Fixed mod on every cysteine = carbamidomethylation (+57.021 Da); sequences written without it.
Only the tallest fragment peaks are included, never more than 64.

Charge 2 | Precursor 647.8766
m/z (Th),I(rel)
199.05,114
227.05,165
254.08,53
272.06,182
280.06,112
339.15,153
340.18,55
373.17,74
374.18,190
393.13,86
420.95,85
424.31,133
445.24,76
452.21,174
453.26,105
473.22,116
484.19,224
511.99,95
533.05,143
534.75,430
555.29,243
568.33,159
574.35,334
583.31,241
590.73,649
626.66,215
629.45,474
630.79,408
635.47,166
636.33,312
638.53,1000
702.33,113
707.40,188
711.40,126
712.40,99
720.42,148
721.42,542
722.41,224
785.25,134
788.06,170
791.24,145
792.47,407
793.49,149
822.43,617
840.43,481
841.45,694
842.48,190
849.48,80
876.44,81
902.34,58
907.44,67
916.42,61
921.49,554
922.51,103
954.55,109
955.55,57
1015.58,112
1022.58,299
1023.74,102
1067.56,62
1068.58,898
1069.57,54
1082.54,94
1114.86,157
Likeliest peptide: IIFVDADQIVR(+6)
Certainty: confident, 99%
Could also be: none
Elemental formula: C53[13C]6H97N15O17
Mass error: -0.1 ppm
Measured neutral mass: 1293.739 Da
Peak identities:
b2 227.05
y2 280.06
b3 374.18
y3 393.13
a4 445.24
b4 473.22
y9++ 534.75
y5 636.33
precursor-H2O++ 638.53
y6 707.40
y7 822.43
b8 902.34
y8 921.49
y8 M+1 922.51
b9 1015.58
y9 1068.58
y9 M+1 1069.57

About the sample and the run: Sample species: Homo sapiens. Sample conditions: strain: Flp-In T-REx 293; material: cells; time: 3 h induction. Cleaved with trypsin. The spectra were recorded on LTQ Orbitrap Elite. MS2 resolution: low (0.5 m/z tolerance).